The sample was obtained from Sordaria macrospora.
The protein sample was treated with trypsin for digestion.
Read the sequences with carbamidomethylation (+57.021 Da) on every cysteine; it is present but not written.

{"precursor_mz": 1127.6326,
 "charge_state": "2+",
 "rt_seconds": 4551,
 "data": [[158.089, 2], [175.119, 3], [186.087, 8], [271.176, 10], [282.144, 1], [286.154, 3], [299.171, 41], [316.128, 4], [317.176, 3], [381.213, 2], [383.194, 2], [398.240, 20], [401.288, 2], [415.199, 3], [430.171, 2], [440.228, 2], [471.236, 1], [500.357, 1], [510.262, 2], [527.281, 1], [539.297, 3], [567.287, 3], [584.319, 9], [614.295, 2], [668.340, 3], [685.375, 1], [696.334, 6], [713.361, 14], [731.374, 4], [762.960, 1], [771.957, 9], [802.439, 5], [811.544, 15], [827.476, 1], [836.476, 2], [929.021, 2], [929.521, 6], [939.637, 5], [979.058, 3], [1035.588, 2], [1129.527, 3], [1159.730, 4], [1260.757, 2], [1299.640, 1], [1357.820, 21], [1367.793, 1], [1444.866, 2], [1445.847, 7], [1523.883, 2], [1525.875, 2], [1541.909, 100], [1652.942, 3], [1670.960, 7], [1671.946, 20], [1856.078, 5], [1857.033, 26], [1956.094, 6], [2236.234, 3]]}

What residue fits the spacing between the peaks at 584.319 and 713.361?
The spacing comes out at 129.042. That corresponds to glutamate (E), residue mass 129.043.

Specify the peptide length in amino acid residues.
20 residues in total.

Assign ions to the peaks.
y1 (175.119); y3 (401.288); y4 (500.357); y7 (811.544); y8 (939.637); y10 (1159.730); y11 (1260.757); y12 (1357.820); y13 (1444.866); y14 (1541.909); y15 (1670.960); y16 (1857.033); y16(2+) (929.021); y17 (1956.094); b2 (186.087); b3 (299.171); b4 (398.240); b5 (584.319); b6 (713.361); y14-18 (1523.883); y15-18 (1652.942); y15-17(2+) (827.476); b3-17 (282.144); b4-17 (381.213); b5-17 (567.287); b6-17 (696.334); a2 (158.089); a3 (271.176); internal-VW (286.154); internal-WE (316.128); internal-PSPT (383.194); internal-VWE (415.199)

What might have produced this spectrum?
NALVWEPSPTGYKPTLVLLR
Probability: 0.99
Could also be: -

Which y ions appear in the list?
y1, y3, y4, y7, y8, y10, y11, y12, y13, y14, y15, y16 and y17.

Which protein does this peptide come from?
Actin-related protein 2/3 complex subunit (SMACR_04839, A0A8S8ZTJ1), residues 77 to 96.

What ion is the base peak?
The annotation at m/z 1541.909 is y14, which stands for the last 14 residues (PSPTGYKPTLVLLR), charge 1+.